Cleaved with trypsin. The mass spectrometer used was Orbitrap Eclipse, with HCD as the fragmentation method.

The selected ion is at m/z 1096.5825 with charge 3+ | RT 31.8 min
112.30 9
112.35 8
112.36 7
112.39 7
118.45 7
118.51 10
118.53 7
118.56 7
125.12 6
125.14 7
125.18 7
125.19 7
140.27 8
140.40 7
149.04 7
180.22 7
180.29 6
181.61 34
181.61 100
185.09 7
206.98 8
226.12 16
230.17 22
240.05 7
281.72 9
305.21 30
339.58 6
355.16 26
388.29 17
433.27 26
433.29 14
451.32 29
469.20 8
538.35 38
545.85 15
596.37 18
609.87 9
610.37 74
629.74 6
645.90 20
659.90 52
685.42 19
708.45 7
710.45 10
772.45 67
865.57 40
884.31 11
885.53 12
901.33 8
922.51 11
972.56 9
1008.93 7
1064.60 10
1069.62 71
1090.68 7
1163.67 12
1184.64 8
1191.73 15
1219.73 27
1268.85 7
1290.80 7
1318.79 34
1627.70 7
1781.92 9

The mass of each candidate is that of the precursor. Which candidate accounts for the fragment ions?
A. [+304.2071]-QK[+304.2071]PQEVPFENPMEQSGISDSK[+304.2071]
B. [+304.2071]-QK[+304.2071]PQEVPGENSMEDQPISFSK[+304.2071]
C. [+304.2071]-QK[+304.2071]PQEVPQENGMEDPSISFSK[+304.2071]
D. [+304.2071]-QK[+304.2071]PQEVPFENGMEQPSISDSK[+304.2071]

C, that is, [+304.2071]-QK[+304.2071]PQEVPQENGMEDPSISFSK[+304.2071].

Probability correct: 99%
Interpreted peaks: internal PS at 185.09, internal PQ at 226.12, whole tag at 305.21, internal PQE at 355.16, b1 at 433.27, b2++ at 433.29, y1 at 451.32, internal PQEN at 469.20, y2 at 538.35, b4++ at 545.85, b5++ at 610.37, b6++ at 659.90, y3 at 685.42, y4 at 772.45, b2 at 865.57, y5 at 885.53, b11++ at 922.51, y6 at 972.56, y7 at 1069.62, b4 at 1090.68, y8 at 1184.64, a5 at 1191.73, b5 at 1219.73, a6 at 1290.80, b6 at 1318.79